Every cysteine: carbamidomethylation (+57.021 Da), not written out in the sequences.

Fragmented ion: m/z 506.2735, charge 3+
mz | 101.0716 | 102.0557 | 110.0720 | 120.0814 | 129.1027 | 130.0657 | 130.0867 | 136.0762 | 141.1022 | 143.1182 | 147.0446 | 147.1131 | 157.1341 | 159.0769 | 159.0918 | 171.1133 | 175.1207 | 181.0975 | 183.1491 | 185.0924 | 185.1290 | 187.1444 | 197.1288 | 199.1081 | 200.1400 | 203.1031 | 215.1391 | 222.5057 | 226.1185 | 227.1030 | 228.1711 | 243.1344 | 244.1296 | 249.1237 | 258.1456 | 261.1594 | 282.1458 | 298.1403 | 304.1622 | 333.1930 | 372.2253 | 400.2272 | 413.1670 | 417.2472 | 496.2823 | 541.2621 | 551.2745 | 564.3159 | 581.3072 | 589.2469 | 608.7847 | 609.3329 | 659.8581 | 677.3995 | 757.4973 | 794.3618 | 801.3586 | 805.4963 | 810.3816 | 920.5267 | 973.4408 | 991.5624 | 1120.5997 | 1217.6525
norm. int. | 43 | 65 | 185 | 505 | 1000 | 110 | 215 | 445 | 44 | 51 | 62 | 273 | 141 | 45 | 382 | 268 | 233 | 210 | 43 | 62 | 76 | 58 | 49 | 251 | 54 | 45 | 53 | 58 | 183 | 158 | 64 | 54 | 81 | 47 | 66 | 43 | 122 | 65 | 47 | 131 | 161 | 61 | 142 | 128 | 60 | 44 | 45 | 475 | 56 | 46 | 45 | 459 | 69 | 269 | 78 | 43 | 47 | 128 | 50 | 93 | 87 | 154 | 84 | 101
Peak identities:
120.0814 imm(F)
564.3159 y4
609.3329 y10++
677.3995 y5
171.1133 a2
199.1081 b2
175.1207 y1
181.0975 b2-H2O
227.1030 PE internal
991.5624 y8
413.1670 PEAD internal
417.2472 y3
805.4963 y6
282.1458 b3-H2O
1217.6525 y10
920.5267 y7
1120.5997 y9
244.1296 DK internal
659.8581 y11++
298.1403 PEA internal
102.0557 imm(E)
185.0924 TT-H2O internal
496.2823 y8++
243.1344 LE internal
215.1391 LE-CO internal
304.1622 y2
203.1031 TT internal
541.2621 PEADK internal
261.1594 IF internal
Assignment: PTTPEADKIFLER
Match probability: 99%
Alternatives: nothing close
Modified residues: none
Calculated mass: 1515.7933 Da
Error: +3.5 ppm
Share of listed intensity explained: 50%
Observed mass: 1515.799 Da
Order taken from the database: P1-T2

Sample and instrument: Organism of origin: Homo sapiens. Conditions of this sample: material: liver tissue; method: LC-MS/MS, Q Exactive HF. Tandem mass spectra were obtained by HCD.